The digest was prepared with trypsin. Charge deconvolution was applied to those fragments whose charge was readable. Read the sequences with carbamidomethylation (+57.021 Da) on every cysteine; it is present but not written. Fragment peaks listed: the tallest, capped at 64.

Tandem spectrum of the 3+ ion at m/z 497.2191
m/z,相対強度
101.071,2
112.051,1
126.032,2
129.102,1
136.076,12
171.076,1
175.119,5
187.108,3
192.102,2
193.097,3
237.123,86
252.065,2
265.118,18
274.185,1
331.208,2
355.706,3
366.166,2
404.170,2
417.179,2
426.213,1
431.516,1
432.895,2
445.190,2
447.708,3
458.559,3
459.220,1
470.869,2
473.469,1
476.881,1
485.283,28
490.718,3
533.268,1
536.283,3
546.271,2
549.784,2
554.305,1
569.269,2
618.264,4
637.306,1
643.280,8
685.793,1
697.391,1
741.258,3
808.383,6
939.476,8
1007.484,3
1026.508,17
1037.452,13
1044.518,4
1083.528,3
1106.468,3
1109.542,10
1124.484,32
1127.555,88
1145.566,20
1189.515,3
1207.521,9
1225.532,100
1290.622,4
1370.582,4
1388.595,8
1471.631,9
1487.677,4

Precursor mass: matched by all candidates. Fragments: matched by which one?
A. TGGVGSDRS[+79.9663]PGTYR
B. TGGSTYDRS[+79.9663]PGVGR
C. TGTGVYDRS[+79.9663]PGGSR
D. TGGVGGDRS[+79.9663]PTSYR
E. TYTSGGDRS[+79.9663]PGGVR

E (TYTSGGDRS[+79.9663]PGGVR).

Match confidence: almost certain
Interpreted peaks:
136.076,Imm-Y
175.119,y1
237.123,a2
265.118,b2
274.185,y2
331.208,y3
355.706,y7-H3PO4++
366.166,b3
485.283,y5
490.718,y9++
554.305,y6-H3PO4
685.793,y13-H2O++
808.383,y7
939.476,y10-H3PO4
1026.508,y11-H3PO4
1037.452,y10
1106.468,y11-H2O
1124.484,y11
1127.555,y12-H3PO4
1207.521,y12-H2O
1225.532,y12
1290.622,y13-H3PO4
1370.582,y13-H2O
1388.595,y13